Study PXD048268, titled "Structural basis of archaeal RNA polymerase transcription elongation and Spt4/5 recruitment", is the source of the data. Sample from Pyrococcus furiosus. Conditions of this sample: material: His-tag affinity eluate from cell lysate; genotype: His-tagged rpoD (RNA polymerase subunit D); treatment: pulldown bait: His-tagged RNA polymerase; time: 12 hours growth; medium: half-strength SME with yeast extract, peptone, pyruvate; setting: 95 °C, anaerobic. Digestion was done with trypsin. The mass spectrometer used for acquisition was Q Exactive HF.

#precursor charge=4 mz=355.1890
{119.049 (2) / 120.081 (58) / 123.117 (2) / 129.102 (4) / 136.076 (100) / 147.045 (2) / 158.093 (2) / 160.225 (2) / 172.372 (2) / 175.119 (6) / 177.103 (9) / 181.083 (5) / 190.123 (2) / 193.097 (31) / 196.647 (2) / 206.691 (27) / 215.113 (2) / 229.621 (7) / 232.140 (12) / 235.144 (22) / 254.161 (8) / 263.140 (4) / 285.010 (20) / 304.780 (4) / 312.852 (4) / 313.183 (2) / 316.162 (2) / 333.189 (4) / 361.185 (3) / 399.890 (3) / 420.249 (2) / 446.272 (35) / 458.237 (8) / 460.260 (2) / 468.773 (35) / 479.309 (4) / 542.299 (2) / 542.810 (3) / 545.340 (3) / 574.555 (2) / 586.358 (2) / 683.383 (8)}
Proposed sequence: GYGGFPRPKPEGR - 99%
PTMs: none | Calculated mass: 1416.7262 Da | Bond coverage: 9 of 12 | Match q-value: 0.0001 | Protein match: Large ribosomal subunit protein eL42 (rpl44e, Q8U475) | Position in protein: 46-58 | Observed mass: 1416.727 Da
Peak annotations: 120.08 -> immonium F; 136.08 -> immonium Y; 158.09 -> y1-17; 175.12 -> y1; 193.10 -> a2; 215.11 -> y2-17; 229.62 -> y4^2+; 232.14 -> y2; 254.16 -> int. PR; 312.85 -> y8^3+; 333.19 -> y6-18^2+; 361.19 -> y3; 399.89 -> y11^3+; 420.25 -> y7^2+; 458.24 -> y4; 460.26 -> y8-17^2+; 468.77 -> y8^2+; 479.31 -> int. PRPK; 542.30 -> y9^2+; 683.38 -> y6